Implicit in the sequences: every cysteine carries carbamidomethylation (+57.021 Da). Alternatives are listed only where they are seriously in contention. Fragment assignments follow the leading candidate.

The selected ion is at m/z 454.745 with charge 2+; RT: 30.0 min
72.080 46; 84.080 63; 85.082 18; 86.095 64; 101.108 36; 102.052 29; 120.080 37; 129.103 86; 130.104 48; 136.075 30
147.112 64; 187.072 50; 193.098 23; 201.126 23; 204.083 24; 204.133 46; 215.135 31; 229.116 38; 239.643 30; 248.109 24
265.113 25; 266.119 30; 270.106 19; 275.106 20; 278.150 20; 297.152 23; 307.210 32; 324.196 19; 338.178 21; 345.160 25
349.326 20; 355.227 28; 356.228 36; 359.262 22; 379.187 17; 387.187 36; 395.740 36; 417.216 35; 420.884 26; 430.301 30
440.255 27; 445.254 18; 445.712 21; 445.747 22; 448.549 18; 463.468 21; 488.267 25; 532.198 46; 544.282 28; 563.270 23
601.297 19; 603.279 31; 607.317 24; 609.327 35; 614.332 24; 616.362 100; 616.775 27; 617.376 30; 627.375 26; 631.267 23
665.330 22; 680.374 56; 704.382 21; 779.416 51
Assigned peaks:
86.095,L/I immonium
680.374,y6
72.080,V immonium
229.116,b2
609.327,y5
136.075,Y immonium
201.126,a2
445.747,p-18^2
338.178,y2
Ranked matches:
* VEALSAYR (probable)
Elemental formula: C40H65N11O13
Theoretical neutral mass: 907.4763 Da
Share of listed intensity explained: 16%
Cleavages seen: 3 of 7
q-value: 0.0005
Protein: Complex 1 LYR protein domain-containing protein (L484_006191, W9S1Y8)

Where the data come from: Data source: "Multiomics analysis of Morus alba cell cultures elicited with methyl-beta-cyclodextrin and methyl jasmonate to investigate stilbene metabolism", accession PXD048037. The sample was obtained from Morus alba. Conditions of this sample: material: suspension culture cells; extract: total protein, phenol extraction, tryptic digest. The proteins were cleaved with trypsin. Mass spectrometer: 6550 iFunnel Q-TOF LC/MS. Fragmentation method: CID.